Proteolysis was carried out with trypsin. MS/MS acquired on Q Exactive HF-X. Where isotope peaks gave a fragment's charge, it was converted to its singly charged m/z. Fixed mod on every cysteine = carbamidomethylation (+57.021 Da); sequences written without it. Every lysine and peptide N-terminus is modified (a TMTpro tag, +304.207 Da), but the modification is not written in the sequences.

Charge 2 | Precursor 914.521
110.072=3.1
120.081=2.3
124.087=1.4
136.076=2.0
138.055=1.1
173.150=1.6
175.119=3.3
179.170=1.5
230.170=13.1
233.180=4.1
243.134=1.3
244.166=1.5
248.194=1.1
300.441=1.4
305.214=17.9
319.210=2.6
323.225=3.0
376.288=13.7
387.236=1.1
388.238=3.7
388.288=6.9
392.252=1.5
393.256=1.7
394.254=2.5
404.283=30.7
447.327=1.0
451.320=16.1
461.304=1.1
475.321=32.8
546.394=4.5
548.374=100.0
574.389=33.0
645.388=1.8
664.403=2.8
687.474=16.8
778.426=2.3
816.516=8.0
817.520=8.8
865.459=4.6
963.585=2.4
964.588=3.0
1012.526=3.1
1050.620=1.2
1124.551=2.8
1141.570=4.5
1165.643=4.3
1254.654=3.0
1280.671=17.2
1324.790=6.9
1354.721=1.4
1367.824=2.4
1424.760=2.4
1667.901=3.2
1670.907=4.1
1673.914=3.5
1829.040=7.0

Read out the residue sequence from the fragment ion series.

Precursor m/z 914.521, charge 2+, neutral mass 1827.027 Da.

Starting from water plus a proton (19.018), the y series reads from the C-terminus:
y1 451.320: +432.302 = K(+304.21)
y2 548.374: +97.054 = P
y4 778.426: +230.052 = a mass that would fit D + D
y5 865.459: +87.033 = S
y6 1012.526: +147.067 = F
y7 1141.570: +129.044 = a mass that would fit E
y8 1254.654: +113.084 = L/I
y10 1424.760: +170.106 = a gap consistent with A + V, or G + L/I
Going from the last y ion to the whole peptide (MH+): 403.27 = V with the terminal +304.21

b ladder, starting at 1.007 for a proton, read from the N-terminus:
b1 404.283: +403.276 = V with the terminal +304.21
b2 475.321: +71.038 = A
b3 574.389: +99.068 = V
b4 687.474: +113.085 = L/I
b5 816.516: +129.042 = a mass that would fit E
b6 963.585: +147.069 = F
b7 1050.620: +87.035 = S
b8 1165.643: +115.023 = D
b9 1280.671: +115.028 = D
Mass difference, last b ion to MH+ minus H2O: 529.35 = a gap consistent with K(+304.21) + P

The steps fix VAVL[129.042]FSDDPK, where a mass stands for residues that they leave open. Read L as L or I.

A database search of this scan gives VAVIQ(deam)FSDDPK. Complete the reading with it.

129.042 Da is Q(deam), whose residues add up to 129.043.
Total: 1827.028 Da calculated, 1827.027 Da from the precursor.

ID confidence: confident
What each peak is: {"451.320": "y1", "548.374": "y2", "778.426": "y4", "865.459": "y5", "1012.526": "y6", "1141.570": "y7", "1254.654": "y8", "1424.760": "y10", "404.283": "b1", "475.321": "b2", "574.389": "b3", "687.474": "b4", "816.516": "b5", "963.585": "b6", "1050.620": "b7", "1165.643": "b8", "1280.671": "b9", "645.388": "y3-H2O", "1124.551": "y7-NH3", "376.288": "a1", "447.327": "a2", "546.394": "a3", "243.134": "internal IQ(deam)", "120.081": "imm F", "305.214": "cleaved tag", "964.588": "b6 iso1"}